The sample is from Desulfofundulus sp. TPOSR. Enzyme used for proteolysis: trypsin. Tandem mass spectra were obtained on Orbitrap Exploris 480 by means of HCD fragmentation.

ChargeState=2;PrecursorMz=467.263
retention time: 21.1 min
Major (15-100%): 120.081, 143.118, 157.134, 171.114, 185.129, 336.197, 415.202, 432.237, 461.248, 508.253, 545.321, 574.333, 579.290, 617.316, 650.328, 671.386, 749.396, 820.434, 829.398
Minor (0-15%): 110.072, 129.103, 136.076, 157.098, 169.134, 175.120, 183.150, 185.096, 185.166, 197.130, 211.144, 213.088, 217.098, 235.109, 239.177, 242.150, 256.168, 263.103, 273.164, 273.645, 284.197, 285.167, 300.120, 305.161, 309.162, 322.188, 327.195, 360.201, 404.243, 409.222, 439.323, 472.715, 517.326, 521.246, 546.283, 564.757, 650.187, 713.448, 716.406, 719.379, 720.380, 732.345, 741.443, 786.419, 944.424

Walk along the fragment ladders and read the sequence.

A neutral mass of 932.511 Da follows from the precursor at m/z 467.263 with charge 2+.

We read the y series from the C-terminus, starting from water plus a proton (19.018):
y1 175.120: +156.102 = R
y2 322.188: +147.068 = F
y ion 508.253: +186.065 = a gap that may be W, or A + D, or E + G (this step gives no order)
y ion 579.290: +71.037 = A
y ion 650.328: +71.038 = A
y ion 749.396: +99.068 = V
y ion 820.434: +71.038 = A
Mass difference, last y ion to MH+: 113.08 = L/I

b ions in order from the N-terminus, measured from a proton (1.007):
b2 185.129: +184.122 = a gap that may be A + L/I (this step gives no order)
b3 284.197: +99.068 = V

Reading, N- to C-terminus: LAVAA{186.065}FR (unresolved stretches are given as masses). Each L may be isoleucine.

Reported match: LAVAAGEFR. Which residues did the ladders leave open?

GE weighs 186.064, for the gap of 186.065.
The peptide's calculated mass is 932.508 Da.

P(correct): 99%
Annotation: 175.12 y1 | 322.19 y2 | 508.25 y4 | 579.29 y5 | 650.33 y6 | 749.40 y7 | 820.43 y8 | 185.13 b2 | 284.20 b3 | 305.16 y2-NH3 | 157.13 a2 | 143.12 int AV-CO | 171.11 int AV | 242.15 int AVA | 120.08 Imm-F